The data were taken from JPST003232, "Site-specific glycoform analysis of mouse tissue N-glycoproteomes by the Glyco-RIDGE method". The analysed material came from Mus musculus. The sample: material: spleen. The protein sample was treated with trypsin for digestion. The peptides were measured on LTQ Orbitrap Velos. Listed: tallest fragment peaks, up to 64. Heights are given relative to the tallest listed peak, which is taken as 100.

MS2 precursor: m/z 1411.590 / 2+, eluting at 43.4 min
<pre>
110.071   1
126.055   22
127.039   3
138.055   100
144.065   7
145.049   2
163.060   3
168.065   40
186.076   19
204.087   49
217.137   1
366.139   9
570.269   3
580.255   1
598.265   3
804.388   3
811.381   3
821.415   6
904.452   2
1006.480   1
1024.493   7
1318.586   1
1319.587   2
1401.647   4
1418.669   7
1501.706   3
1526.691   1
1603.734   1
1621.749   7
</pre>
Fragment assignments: none
Candidate peptides: not identified
Observed mass: 2821.165 Da